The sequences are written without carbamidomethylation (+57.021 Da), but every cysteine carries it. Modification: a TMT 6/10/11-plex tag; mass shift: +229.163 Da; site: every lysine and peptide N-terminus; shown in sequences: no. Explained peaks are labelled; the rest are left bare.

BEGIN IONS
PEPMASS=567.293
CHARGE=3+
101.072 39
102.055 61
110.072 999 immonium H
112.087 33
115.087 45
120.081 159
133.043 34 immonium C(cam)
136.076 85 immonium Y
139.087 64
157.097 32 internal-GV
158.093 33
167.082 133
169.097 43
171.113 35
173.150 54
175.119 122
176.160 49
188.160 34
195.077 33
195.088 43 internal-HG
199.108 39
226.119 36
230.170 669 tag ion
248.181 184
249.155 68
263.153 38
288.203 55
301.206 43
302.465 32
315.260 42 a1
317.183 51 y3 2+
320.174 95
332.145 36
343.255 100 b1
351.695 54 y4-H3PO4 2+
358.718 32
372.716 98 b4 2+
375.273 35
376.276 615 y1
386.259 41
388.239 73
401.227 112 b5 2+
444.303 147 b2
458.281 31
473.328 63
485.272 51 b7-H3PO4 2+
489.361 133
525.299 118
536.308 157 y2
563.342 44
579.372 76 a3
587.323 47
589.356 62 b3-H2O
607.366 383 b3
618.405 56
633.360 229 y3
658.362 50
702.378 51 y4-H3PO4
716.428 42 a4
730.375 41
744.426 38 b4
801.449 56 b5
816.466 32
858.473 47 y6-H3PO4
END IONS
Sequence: LTYHGVS(ph)PCK
Probability correct: 99%
Alternative assignments: nothing close
PTMs: phosphorylation on S7
Calculated mass: 1698.8570 Da
Share of listed intensity explained: 64%
Bonds covered: 8 of 9
Protein: E3 ubiquitin-protein ligase RNF14 (RNF14, Q9UBS8)
Taxon: Homo sapiens
Measured neutral mass: 1698.857 Da

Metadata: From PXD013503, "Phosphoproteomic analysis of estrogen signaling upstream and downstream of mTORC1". Sample: Homo sapiens. Sample details: strain: MCF-7; material: cells; mixed conditions: estrogen; estrogen plus rapamycin. Spectra from Q Exactive.